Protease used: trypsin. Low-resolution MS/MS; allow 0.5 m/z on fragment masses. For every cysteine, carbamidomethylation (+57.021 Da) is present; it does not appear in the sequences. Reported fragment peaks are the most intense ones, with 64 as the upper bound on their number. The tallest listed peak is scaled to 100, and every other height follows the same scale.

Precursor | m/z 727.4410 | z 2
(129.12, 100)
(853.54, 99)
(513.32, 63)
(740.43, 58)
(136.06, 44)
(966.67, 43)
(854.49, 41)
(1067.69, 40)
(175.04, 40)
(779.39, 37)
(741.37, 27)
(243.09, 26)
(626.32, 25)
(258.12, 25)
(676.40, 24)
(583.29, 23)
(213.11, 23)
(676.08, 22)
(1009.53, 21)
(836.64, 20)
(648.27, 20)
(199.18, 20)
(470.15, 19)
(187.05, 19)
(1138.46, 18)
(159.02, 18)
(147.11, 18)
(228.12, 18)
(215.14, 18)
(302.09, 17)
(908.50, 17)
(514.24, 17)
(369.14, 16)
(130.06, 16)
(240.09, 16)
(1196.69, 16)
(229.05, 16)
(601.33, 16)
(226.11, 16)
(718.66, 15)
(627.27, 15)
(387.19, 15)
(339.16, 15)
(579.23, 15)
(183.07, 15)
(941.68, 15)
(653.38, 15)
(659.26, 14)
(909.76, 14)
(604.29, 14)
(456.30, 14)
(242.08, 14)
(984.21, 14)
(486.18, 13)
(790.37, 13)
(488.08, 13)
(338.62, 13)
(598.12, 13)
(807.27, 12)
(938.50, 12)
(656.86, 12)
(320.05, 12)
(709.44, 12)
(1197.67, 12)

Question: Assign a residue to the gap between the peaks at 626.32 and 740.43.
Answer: The distance between the peaks is 114.11, which fits the residue mass of asparagine (N), 114.04.

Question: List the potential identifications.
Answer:
#1 SGLETLLNIPIKR, almost certain

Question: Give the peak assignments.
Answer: 175.04: y1; 240.09: b3-H2O; 258.12: b3; 369.14: b4-H2O; 387.19: b4; 470.15: b5-H2O; 488.08: b5; 513.32: y4; 514.24: y4 M+1; 583.29: b6-H2O; 601.33: b6; 626.32: y5; 718.66: prec-H2O²⁺; 740.43: y6; 741.37: y6 M+1; 853.54: y7; 854.49: y7 M+1; 966.67: y8; 1067.69: y9; 1196.69: y10; 1197.67: y10 M+1

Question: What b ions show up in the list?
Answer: b3, b4, b5 and b6.

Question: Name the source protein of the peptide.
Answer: Desmoplakin (DSP, P15924), residues 970 to 982.

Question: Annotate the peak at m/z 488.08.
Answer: Peak m/z 488.08 -> b5: the first 5 residues (SGLET), charge 1+.

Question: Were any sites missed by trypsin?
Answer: 1, C-terminal to K12.